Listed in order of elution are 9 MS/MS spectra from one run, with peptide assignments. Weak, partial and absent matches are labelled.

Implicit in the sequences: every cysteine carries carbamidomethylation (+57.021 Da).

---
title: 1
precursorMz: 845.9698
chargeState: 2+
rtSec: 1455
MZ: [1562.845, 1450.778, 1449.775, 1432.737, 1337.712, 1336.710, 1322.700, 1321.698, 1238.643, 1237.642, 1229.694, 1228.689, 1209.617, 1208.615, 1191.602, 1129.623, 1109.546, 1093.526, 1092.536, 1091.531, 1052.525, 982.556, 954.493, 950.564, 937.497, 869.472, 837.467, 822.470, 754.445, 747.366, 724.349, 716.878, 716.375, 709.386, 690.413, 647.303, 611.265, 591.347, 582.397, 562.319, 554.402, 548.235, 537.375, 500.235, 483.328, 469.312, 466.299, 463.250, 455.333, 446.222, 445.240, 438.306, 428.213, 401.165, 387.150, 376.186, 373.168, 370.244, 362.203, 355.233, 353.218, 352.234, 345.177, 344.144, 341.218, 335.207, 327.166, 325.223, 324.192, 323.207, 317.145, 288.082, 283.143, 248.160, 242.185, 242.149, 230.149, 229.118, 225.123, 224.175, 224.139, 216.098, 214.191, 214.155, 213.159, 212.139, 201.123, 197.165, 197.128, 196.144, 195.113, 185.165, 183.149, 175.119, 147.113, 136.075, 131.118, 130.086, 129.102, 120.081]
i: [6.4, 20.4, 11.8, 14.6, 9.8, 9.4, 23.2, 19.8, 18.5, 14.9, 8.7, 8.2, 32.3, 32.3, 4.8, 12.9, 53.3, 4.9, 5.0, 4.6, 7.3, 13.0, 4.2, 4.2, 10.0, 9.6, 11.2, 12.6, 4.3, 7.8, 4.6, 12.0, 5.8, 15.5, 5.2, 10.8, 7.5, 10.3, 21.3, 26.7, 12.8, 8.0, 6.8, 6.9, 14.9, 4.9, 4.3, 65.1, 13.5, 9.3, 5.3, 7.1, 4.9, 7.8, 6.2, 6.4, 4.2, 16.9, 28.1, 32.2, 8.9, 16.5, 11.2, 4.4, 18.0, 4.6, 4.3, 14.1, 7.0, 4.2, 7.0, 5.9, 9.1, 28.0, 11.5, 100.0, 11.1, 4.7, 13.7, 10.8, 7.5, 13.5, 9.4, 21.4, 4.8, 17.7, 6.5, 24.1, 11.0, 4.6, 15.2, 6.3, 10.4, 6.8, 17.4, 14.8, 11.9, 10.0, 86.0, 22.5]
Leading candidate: KIQLVGDDLFVTNTK
ID confidence: 0.99
Molecular formula: C76H127N19O24; Monoisotopic mass: 1689.9301 Da; Error: -3.0 ppm; Intensity explained: 72%; Neutral mass: 1689.925 Da
Peak labels: internal-IQ 242.149, y1-18 129.102, y4 463.250, y10 1109.546, y11 13C 1209.617, y11 1208.615, internal-IQL 355.233, y3 362.203, y2 248.160, y5 562.319, y12 13C 1322.700, imm(F) 120.081, internal-IQ-28 214.155, b5 582.397, y12 1321.698, internal-QLV 341.218, y1 147.113, b3 370.244, b3-18 352.234, y6 709.386, b4 483.328, y13-17 1432.737, a4 455.333, internal-TN 216.098, b9 982.556, b10 1129.623, a5 554.402, y7 822.470, b2 242.185, y3-17 345.177, y2-18 230.149, b2-18 224.175, y1-17 130.086, y8 937.497, b8 869.472, a2 214.191, y4-17 446.222, b3-17 353.218, b11 13C 1229.694, b11 1228.689, internal-GDDL 401.165, y9 1052.525, internal-TNT 317.145, internal-VT 201.123, internal-DLF 376.186, y14 1562.845, internal-LV-28 185.165, internal-VGDD 387.150, internal-GDD 288.082, y13-18^2 716.375, y4-18 445.240, y10-18 13C 1092.536, internal-LV 213.159, internal-DL 229.118, y10-18 1091.531, internal-DDL 344.144, b4-17 466.299, b7 754.445

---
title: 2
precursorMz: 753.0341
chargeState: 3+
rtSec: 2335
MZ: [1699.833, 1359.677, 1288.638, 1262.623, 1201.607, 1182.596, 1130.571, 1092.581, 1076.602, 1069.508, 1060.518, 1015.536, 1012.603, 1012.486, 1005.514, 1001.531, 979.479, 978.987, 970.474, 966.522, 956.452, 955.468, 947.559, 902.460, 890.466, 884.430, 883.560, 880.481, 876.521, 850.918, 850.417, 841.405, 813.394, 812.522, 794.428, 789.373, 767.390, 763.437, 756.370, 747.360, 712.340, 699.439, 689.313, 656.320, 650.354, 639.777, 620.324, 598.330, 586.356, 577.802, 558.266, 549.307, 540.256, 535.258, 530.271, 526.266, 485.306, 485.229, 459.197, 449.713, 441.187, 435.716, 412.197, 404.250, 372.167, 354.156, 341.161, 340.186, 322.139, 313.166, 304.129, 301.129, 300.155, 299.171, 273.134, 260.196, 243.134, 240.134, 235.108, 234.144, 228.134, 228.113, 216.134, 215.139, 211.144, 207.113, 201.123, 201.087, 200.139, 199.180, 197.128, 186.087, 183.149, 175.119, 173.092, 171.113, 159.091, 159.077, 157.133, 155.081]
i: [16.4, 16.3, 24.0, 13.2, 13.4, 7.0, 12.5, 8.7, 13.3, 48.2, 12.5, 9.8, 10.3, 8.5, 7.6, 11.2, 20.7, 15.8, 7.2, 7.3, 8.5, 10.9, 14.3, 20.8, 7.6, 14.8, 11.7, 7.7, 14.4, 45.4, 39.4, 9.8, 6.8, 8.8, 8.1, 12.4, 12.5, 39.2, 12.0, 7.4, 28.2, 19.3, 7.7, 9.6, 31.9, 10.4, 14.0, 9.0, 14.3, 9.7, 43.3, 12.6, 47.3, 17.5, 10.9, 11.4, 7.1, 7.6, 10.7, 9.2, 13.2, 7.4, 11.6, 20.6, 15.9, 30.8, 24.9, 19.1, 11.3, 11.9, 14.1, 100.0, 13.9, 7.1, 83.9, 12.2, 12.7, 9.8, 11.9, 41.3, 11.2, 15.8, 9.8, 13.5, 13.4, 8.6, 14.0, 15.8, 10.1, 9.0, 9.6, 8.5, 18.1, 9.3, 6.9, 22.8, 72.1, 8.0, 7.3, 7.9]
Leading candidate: HYASVPGWASAEVIFSEGLSK, carrying a sodium ion in place of a proton (+21.982 Da) at an undetermined site
ID confidence: 0.90
Neutral mass: 2256.080 Da
Peak labels: b2 301.129, a2 273.134, imm(W) 159.091, b5-18 540.256, y16^2 13C 850.918, b5 558.266, y2 234.144, y16^2 850.417, b3-18 354.156, b7 712.340, internal-PGW 341.161, y12 1288.638, internal-GL 171.113, y4 404.250, y16 1699.833, y13 1359.677, b3 372.167, y19^2 978.987, internal-YAS-18 304.129, internal-LS 201.123, y6 620.324, internal-EGL 300.155, y11 1201.607, b4-18 441.187, y10 1130.571, y7 767.390, y20^2 1060.518, internal-YA 235.108, internal-PGWA 412.197, internal-YAS 322.139, a5 530.271, b4 459.197, b12^2 639.777, y2-18 216.134, y16-18^2 841.405, internal-VP 197.128, b8^2 449.713, internal-YA-28 207.113, b19^2 1012.486, internal-AS 159.077, internal-PG 155.081, y8 880.481, b13^2 689.313, b9^2 485.229, p-17^3 747.360, y19-17^2 970.474

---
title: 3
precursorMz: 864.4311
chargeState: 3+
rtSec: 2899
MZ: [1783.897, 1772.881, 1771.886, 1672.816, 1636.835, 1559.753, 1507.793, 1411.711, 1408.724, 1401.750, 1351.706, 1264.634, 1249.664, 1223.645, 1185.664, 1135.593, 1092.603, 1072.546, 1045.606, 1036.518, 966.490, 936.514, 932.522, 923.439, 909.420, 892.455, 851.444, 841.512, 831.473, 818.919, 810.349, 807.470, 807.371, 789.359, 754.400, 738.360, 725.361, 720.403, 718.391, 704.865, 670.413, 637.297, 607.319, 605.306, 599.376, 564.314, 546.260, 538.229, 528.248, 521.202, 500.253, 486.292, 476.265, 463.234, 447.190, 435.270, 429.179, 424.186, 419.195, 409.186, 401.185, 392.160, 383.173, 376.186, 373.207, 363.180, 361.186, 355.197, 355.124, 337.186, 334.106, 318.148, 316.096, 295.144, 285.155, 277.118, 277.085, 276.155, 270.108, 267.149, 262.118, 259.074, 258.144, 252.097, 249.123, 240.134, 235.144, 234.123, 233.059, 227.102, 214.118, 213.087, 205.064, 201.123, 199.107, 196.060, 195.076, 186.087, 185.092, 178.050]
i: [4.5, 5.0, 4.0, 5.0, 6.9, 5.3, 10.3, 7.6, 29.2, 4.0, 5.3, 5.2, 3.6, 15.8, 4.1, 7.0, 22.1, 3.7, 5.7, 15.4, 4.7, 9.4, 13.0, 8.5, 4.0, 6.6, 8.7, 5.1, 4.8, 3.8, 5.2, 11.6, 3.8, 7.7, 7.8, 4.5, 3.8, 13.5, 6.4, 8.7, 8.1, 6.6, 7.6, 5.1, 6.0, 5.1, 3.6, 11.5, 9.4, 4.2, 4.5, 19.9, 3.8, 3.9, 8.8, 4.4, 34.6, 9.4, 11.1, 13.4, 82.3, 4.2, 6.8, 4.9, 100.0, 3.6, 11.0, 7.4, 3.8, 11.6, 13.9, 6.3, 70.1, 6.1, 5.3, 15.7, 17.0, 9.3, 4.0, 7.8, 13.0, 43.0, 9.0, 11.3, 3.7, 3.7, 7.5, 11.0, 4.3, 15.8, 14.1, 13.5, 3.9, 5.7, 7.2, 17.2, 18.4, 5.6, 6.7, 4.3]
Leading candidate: EM[Oxidation]GIVNFFEVGQMGVEHALLPEK as its M+1 isotope
ID confidence: 0.99
Molecular formula: C116H180N28O35S2; Monoisotopic mass: 2589.2607 Da; Intensity explained: 65%; Neutral mass: 2590.271 Da (M+1 peak)
Peak labels: y3 373.207, b3-18 316.096, b2-18 259.074, b4-18 429.179, y13 1408.724, y10 1092.603, y4 486.292, b2 277.085, internal-PE 227.102, y11 1223.645, internal-FE 277.118, internal-VN 214.118, b3 334.106, b2-64 213.087, internal-NFF 409.186, internal-NF 262.118, y7 807.470, internal-NFFE 538.229, a4 419.195, internal-VNF 361.186, internal-NF-28 234.123, y14 1507.793, internal-FFE 424.186, b5-18 528.248, y8 936.514, y2 276.155, y2-18 258.144, b4 447.190, y13^2 704.865, y6 670.413, internal-FF-28 267.149, y14^2 754.400, b7-18 789.359, y3-18 355.197, internal-PE-28 199.107, y15 1636.835, y16^2 892.455, internal-M[Oxidation]GI 318.148, internal-FF 295.144, y5 599.376, internal-GQ 186.087, y12 1351.706, internal-VGQ 285.155, internal-FEV 376.186, y16 1783.897, internal-HALL 435.270, b3-64 270.108, internal-M[Oxidation]G 205.064, y15^2 818.919, b7 807.371, y19^2 1072.546, internal-FE-28 249.123, b5 546.260

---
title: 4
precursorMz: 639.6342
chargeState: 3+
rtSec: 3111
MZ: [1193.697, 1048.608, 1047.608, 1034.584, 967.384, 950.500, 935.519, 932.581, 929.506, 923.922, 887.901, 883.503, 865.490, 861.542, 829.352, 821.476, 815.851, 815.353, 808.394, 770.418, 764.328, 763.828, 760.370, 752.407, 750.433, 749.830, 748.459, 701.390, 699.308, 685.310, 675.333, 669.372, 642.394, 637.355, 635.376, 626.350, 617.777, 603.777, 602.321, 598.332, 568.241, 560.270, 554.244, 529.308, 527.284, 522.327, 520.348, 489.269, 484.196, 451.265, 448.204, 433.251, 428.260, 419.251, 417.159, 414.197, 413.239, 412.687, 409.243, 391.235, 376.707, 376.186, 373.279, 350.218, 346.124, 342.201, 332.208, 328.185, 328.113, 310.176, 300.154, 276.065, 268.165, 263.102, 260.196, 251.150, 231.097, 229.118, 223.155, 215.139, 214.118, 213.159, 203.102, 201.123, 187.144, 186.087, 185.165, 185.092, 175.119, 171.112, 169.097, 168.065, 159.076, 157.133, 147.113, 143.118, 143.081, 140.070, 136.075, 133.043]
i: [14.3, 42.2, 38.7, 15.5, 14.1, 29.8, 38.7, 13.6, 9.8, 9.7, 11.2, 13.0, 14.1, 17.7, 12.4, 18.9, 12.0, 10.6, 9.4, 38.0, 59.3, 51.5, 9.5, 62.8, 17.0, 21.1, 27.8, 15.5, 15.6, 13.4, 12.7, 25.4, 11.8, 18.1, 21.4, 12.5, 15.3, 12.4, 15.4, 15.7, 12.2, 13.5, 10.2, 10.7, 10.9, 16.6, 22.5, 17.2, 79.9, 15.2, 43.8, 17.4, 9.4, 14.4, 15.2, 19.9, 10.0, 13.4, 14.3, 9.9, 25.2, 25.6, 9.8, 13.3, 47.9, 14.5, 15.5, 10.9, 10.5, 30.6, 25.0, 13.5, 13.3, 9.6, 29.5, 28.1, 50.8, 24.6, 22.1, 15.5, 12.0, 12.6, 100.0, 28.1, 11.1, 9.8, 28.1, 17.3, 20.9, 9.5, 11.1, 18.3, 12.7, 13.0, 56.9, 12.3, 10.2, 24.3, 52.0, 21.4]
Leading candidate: no peptide assigned
Neutral mass: 1915.881 Da

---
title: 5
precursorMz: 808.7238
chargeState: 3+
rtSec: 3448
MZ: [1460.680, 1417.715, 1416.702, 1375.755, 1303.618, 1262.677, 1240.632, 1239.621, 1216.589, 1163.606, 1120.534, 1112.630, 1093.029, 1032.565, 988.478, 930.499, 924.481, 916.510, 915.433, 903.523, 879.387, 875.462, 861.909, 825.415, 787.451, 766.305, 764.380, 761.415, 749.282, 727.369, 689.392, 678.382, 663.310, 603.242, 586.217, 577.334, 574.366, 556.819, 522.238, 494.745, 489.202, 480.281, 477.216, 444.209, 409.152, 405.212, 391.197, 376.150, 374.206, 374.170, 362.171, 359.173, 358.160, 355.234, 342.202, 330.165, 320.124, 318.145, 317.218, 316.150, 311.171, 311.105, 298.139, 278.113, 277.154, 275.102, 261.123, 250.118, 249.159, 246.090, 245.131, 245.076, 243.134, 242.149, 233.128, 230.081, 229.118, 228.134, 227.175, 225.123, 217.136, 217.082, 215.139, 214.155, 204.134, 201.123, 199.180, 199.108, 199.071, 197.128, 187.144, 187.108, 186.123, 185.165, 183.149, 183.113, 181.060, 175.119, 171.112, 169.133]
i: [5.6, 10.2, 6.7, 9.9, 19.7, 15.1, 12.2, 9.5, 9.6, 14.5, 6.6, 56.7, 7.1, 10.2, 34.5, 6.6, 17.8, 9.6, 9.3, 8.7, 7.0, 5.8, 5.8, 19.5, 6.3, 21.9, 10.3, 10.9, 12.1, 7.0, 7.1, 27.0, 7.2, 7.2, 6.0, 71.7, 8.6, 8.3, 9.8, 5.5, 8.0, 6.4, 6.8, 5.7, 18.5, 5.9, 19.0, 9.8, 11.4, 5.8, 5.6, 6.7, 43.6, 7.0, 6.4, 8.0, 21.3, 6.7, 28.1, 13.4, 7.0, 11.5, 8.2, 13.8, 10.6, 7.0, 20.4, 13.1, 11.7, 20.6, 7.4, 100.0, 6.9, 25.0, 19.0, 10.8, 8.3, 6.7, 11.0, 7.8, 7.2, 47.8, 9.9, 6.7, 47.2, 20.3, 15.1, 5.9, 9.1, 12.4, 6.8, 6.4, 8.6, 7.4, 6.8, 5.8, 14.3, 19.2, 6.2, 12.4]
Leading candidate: DEIMNYLQLSDIYM[Oxidation]TPYLGK as its M+1 isotope
ID confidence: 0.99
Molecular formula: C109H167N23O35S2; Monoisotopic mass: 2422.1436 Da; Intensity explained: 70%; Neutral mass: 2423.150 Da (M+1 peak)
Peak labels: b2 245.076, y5 577.334, a2 217.082, y2 204.134, b3 358.160, y8 988.478, y3 317.218, y6 678.382, internal-LQ 242.149, b6 766.305, internal-MN 246.090, internal-PY 261.123, internal-LS 201.123, y11 1303.618, y7 825.415, internal-NYL 391.197, internal-PY-28 233.128, internal-MNY 409.152, y8-64 924.481, internal-NY 278.113, internal-LSD 316.150, internal-NY-28 250.118, y11-64 13C 1240.632, b6-17 749.282, internal-YL-28 249.159, internal-YM[Oxidation] 311.105, internal-PYL 374.206, y7-64 761.415, internal-YL 277.154, y12 13C 1417.715, internal-EI-28 215.139, internal-IMNY 522.238, y10 1216.589, y11-64 1239.621, y2-18 186.123, internal-DI 229.118, internal-LSD-18 298.139, a3 330.165, b4 489.202, internal-EI-18 225.123, internal-IM 245.131, b5 603.242, internal-IM-28 217.136, internal-LQL 355.234, b7 879.387, internal-EI 243.134, internal-IMN 359.173, y12 1416.702, internal-LQ-28 214.155, b9 1120.534, y4 480.281, y2-17 187.108, internal-LG 171.112, b5-17 586.217, internal-TP 199.108, internal-YLQ 405.212, internal-LS-18 183.113, internal-QLSD 444.209, internal-TPY 362.171, y8^2 494.745

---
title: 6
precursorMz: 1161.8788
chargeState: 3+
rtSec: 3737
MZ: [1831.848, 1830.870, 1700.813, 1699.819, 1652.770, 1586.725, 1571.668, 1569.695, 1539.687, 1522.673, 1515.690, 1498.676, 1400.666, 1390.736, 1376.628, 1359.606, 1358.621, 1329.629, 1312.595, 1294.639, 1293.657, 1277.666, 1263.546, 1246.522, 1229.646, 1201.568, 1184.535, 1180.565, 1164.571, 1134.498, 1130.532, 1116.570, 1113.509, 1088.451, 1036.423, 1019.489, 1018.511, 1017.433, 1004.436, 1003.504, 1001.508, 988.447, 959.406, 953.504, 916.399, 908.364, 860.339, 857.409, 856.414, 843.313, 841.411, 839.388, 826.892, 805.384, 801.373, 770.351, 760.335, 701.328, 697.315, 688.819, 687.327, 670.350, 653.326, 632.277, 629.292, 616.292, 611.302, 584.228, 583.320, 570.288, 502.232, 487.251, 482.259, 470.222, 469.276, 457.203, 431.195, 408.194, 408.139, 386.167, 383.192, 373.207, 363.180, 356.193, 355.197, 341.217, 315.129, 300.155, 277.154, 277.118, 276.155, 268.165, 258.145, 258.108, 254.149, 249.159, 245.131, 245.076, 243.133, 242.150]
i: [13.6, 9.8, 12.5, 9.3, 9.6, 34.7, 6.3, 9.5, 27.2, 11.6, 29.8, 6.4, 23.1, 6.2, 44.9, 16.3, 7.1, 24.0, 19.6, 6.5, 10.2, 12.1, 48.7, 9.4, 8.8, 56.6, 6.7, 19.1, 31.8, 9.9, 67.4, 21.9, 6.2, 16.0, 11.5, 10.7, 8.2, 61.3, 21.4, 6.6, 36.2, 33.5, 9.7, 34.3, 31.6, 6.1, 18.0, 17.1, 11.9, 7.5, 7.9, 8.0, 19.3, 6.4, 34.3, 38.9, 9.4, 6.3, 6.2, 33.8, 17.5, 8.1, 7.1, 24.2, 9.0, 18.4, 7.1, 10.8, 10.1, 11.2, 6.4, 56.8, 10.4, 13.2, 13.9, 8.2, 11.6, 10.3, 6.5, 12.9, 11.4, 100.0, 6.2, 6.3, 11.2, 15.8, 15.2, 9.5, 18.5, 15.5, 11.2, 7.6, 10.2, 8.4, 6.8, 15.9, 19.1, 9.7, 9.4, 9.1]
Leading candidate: IQLQN[Deamidated]SGEFDEIYIMIADAQALTDNAENPEK as its M+2 isotope
ID confidence: 0.55
Also possible: IQ[Deamidated]LQNSGEFDEIYIMIADAQALTDNAENPEK as its M+2 isotope (0.15); IQLQ[Deamidated]NSGEFDEIYIMIADAQALTDNAENPEK as its M+2 isotope (0.10); IQLQNSGEFDEIYIMIADAQALTDNAENPEK as its M+3 isotope (0.05)
Neutral mass: 3482.615 Da (M+2 peak)
Peak labels under the best match: y3 373.207, y10 1130.532, y4 487.251, y11 1201.568, y15 1586.725, y7 801.373, y8 916.399, y14 1515.690, y12 1329.629, y13 1400.666, y12-17 1312.595, y5 616.292, y6 687.327, internal-DAQ 315.129, y4-17 470.222, internal-ADAQ 386.167, y16 13C 1700.813, internal-MIAD 431.195, y2 276.155, y3-18 355.197, internal-YIM 408.194, y2-18 258.145, y15-17 1569.695, internal-IAD 300.155, y16 1699.819, b2 242.150, internal-ADA 258.108, y16-18^2 841.411, b12-17 1358.621, y11-17 1184.535, y14-17 1498.676, y10-17 1113.509

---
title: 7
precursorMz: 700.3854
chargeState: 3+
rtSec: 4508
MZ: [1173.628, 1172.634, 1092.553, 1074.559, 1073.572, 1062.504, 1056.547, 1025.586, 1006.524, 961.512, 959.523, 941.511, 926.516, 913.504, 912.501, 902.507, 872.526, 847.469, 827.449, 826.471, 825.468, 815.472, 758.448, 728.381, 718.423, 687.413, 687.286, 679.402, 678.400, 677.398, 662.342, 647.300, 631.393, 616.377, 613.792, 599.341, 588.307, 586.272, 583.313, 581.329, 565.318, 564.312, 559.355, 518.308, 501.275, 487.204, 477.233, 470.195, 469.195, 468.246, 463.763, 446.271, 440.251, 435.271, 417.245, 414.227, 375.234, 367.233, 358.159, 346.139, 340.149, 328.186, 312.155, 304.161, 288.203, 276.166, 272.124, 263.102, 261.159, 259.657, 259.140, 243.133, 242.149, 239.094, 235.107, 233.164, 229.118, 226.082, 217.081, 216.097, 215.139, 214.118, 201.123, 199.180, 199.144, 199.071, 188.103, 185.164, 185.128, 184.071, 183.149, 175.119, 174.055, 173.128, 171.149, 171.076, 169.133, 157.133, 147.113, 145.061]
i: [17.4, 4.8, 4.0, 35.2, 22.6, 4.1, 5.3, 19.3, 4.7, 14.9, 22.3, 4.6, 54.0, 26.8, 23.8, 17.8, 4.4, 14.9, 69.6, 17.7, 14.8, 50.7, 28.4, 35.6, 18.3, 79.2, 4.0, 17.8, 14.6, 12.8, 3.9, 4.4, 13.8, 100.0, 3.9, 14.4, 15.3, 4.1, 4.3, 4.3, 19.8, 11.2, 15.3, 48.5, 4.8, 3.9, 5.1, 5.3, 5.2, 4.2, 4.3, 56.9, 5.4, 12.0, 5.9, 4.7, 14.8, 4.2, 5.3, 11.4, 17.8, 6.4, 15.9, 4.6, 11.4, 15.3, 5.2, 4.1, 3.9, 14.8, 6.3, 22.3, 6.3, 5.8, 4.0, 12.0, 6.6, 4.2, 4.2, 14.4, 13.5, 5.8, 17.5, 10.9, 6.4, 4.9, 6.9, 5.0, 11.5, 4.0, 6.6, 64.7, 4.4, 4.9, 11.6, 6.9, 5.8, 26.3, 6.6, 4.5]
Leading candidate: KIEDIEVVVN[Deamidated]GSGAAGIAVTR
ID confidence: 0.70
Also possible: KIEDIEVVVNGSGAAGIAVTR as its M+1 isotope (0.30)
Neutral mass: 2098.134 Da
Peak labels under the best match: y6 616.377, y7 687.413, b7 827.449, y1 175.119, y4 446.271, b8 926.516, y9 815.472, b6 728.381, y12 1074.559, y8 758.448, internal-IA-28 157.133, internal-IE 243.133, y11 959.523, b9 1025.586, internal-IED-18 340.149, y10 902.507, internal-VT 201.123, y13 1173.628, y2 276.166, y5 559.355, y3 375.234, b5 599.341, internal-SGA 216.097, internal-IE-28 215.139, internal-VV-28 171.149, internal-IA 185.128, internal-DI 229.118, internal-VV 199.144, internal-EVV 328.186, internal-AGI 242.149, y2-17 259.140, y12-18 1056.547, internal-IED 358.159, internal-VN[Deamidated]G 272.124, internal-VT-28 173.128, b7^2 414.227, y11-18 941.511, internal-GS 145.061, b8^2 463.763, b5-18 581.329, b4-18 468.246, b13-18^2 662.342, internal-EDIE 487.204

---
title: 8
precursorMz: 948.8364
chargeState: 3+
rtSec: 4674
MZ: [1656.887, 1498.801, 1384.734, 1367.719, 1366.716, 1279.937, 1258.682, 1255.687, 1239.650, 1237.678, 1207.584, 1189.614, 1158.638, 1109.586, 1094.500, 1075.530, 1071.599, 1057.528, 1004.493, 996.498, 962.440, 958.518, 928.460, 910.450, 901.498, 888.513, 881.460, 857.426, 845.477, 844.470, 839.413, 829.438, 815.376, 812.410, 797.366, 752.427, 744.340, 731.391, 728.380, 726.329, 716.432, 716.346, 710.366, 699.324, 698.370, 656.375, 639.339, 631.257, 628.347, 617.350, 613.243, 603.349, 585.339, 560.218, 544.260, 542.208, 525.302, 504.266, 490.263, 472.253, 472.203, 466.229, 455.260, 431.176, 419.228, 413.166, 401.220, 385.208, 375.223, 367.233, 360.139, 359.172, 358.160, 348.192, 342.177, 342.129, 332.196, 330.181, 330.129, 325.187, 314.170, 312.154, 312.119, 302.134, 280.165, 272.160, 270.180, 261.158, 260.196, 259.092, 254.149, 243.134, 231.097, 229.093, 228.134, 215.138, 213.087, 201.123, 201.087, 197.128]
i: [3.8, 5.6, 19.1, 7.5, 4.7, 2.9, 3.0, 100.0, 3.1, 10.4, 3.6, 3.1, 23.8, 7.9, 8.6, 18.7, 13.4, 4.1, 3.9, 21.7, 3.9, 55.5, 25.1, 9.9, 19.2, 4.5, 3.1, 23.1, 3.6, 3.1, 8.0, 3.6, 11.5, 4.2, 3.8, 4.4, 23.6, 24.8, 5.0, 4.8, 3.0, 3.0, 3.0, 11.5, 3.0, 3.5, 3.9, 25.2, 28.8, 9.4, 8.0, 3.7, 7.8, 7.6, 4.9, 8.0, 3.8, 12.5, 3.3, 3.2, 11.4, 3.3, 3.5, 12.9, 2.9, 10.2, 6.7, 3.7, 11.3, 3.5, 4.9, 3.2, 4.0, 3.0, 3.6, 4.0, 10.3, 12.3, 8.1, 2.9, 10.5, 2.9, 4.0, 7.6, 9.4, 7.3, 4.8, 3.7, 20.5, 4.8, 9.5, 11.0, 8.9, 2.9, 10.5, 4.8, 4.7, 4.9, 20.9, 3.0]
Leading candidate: AETEEAILAFLSAIEPSLGGINLEDIK as its M+1 isotope
ID confidence: 0.99
Molecular formula: C127H207N29O44; Monoisotopic mass: 2842.4852 Da; Intensity explained: 78%; Neutral mass: 2843.487 Da (M+1 peak)
Peak labels: y12 1255.687, y9 958.518, y12^2 628.347, b6 631.257, b9 928.460, y6 731.391, y11 1158.638, b7 744.340, b8 857.426, b2 201.087, y2 260.196, y8 901.498, y13 1384.734, b10 1075.530, y10 1071.599, b4 431.176, y4 504.266, internal-FLS-18 330.181, internal-NLED 472.203, y3 375.223, internal-IE 243.134, internal-IN 228.134, internal-EAI 314.170, y12-18 1237.678, internal-LAF 332.196, b4-18 413.166, b9-18 910.450, internal-LSA-18 254.149, y5 617.350, internal-ET 231.097, internal-EEA 330.129, b5-18 542.208, b6-18 613.243, b8-18 839.413, b3 302.134, b5 560.218, y13-18 13C 1367.719, internal-LSA 272.160, internal-ETE 360.139, internal-LS 201.123, b7-18 726.329, internal-EE 259.092, internal-IE-28 215.138, y13-18 1366.716, internal-ET-18 213.087, b10-18 1057.528, internal-ETE-18 342.129, internal-EEA-18 312.119, internal-LED 358.160, internal-PSLGGI 525.302, internal-FL 261.158, y7 13C 845.477, internal-GGIN 342.177, y7 844.470, internal-FLS 348.192, a7 716.346, internal-AFLS 419.228

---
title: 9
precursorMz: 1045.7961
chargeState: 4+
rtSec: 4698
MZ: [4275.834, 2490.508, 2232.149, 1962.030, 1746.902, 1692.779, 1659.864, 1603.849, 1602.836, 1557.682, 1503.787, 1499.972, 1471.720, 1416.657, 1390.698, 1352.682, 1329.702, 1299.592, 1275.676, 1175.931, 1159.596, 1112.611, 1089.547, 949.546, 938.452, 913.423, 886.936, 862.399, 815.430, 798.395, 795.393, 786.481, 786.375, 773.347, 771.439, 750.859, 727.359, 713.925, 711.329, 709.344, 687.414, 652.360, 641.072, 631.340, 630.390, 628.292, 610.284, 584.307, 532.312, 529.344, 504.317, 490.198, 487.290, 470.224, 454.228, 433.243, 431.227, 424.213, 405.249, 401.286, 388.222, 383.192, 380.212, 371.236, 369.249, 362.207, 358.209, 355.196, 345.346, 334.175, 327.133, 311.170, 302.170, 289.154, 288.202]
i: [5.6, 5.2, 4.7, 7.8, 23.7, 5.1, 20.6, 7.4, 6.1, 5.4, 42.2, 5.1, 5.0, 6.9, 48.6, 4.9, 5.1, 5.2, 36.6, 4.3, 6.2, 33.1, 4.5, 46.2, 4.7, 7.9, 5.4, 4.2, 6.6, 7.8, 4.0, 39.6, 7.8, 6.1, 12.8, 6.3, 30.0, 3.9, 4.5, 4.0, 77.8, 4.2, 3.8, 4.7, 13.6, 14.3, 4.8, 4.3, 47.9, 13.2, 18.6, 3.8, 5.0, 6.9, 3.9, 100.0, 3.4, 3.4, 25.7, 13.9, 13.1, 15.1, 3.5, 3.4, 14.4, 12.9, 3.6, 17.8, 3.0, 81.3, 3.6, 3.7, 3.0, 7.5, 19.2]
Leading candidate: VAYVVPADVSSAVADM[Oxidation]GSLVTAVTLSGVLDYYYVGTQIIR as its M+1 isotope
ID confidence: 0.99
Molecular formula: C189H300N44O60S; Monoisotopic mass: 4178.1497 Da; Intensity explained: 72%; Neutral mass: 4179.155 Da (M+1 peak)
Peak labels: b4 433.243, b3 334.175, y6 687.414, y11 1390.698, b5 532.312, y8 949.546, y12 1503.787, y7 786.481, y10 1275.676, y9 1112.611, a4 405.249, y15 1746.902, y14 1659.864, y2 288.202, a5 504.317, internal-VPAD 383.192, y3 401.286, y5 630.390, y4 529.344, internal-YVV 362.207, y13 13C 1603.849, internal-PADVS 470.224, b8 815.430, b12 1159.596, y13 1602.836, b14 1329.702, internal-YYY 490.198, internal-YY 327.133, internal-TLS 302.170

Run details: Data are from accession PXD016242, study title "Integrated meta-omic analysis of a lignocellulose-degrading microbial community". Experimental condition: organism: SEM1b microbial consortium (Ruminiclostridium thermocellum, Coprothermobacter proteolyticus, Methanothermobacter thermautotrophicus and others); material: cells from culture; medium: spruce cellulose medium; time: 18 h. Digestion enzyme: trypsin. Precursors were fragmented using HCD; instrument: Q Exactive.